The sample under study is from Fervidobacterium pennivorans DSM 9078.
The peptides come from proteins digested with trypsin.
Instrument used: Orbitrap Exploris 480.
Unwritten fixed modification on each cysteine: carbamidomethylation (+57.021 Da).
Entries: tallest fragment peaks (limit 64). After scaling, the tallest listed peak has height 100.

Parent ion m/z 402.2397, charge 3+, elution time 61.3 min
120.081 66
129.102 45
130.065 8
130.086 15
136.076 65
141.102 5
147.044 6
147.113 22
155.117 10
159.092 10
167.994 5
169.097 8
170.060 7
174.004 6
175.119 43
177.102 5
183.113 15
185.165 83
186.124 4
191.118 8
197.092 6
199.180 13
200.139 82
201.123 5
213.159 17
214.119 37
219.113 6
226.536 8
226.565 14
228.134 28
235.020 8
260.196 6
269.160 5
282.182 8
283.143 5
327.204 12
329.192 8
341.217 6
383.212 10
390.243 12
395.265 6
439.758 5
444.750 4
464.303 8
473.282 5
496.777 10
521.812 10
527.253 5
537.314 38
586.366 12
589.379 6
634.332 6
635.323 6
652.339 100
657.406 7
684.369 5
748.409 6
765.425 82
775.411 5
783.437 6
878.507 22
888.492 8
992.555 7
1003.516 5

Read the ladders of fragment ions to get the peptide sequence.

The precursor at m/z 402.2397 with charge 3+ has a neutral mass of 1203.697 Da.

The y series goes from the C-terminus, and its starting value is water plus a proton (19.018):
y1 175.119: +156.101 = R
y3 390.243: +215.124 = a gap that fits K + S (order open)
y4 537.314: +147.071 = F
y5 652.339: +115.025 = D
y6 765.425: +113.086 = L/I
y7 878.507: +113.082 = L/I
y8 992.555: +114.048 = N
End of the y ladder to MH+: 212.15 = a gap that fits L/I + V (order open)

Take a proton (1.007) as the start and read the b series from the N-terminus:
b2 213.159: +212.152 = a gap that fits L/I + V (order open)
b3 327.204: +114.045 = N

These singly charged ions give only part of the sequence: [212.152 Da]NLLDF[215.124 Da]R. I and L are not distinguished.

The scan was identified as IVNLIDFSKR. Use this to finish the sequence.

IV accounts for the 212.152 gap (calc. 212.152).
SK accounts for the 215.124 gap (calc. 215.127).
Its calculated mass is 1203.698 Da, and the precursor gives 1203.697.

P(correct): 99%
Matched peaks:
175.119 y1
390.243 y3
537.314 y4
269.160 y4²⁺
652.339 y5
765.425 y6
383.212 y6²⁺
878.507 y7
439.758 y7²⁺
992.555 y8
496.777 y8²⁺
213.159 b2
327.204 b3
634.332 y5-H2O
185.165 a2
186.124 int. VN-CO
200.139 int. NL-CO
214.119 int. VN
228.134 int. NL
341.217 int. NLI
120.081 immonium F